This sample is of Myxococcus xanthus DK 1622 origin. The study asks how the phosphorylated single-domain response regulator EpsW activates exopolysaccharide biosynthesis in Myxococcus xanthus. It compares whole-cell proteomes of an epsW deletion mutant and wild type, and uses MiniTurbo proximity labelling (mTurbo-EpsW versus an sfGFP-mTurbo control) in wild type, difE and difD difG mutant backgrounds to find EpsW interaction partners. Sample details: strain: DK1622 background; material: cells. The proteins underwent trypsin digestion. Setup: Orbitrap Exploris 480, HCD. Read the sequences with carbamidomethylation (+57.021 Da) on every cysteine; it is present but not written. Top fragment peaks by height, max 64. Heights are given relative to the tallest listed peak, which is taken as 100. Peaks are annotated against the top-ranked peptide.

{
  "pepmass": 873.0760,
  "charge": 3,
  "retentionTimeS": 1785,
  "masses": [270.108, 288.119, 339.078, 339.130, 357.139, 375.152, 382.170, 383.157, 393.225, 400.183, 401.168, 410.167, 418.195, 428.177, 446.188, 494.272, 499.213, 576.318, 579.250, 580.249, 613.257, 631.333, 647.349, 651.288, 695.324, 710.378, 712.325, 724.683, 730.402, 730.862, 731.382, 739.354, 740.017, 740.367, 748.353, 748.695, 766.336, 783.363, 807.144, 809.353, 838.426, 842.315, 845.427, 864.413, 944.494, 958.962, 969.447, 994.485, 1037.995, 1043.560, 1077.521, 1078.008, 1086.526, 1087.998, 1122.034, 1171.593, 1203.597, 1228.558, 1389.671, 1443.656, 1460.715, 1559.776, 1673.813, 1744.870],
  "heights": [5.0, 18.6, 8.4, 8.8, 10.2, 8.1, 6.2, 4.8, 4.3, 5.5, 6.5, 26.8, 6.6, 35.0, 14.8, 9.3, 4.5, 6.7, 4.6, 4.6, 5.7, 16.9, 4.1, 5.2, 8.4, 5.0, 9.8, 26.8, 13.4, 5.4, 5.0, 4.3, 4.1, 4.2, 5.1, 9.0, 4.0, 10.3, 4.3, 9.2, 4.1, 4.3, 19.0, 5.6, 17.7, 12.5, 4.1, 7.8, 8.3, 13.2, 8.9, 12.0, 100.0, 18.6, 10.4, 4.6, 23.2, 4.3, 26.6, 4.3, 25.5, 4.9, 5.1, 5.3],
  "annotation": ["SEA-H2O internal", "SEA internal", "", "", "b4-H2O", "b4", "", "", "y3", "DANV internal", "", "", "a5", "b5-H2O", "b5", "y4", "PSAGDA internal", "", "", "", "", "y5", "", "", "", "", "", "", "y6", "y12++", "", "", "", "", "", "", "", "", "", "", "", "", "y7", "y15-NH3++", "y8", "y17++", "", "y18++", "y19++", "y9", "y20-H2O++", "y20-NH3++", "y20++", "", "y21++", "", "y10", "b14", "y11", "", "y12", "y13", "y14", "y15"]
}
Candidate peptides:
* GTSEAPSAGDANVAWCVVDVHTFAR	98%
Chemical formula: C112H169N33O38S
Precursor mass error: +1.3 ppm
Share of listed intensity explained: 66%
Bond coverage: 18 of 24
Organism: Myxococcus xanthus
Order taken from the database: G1-E4, G9-D10, F23-R25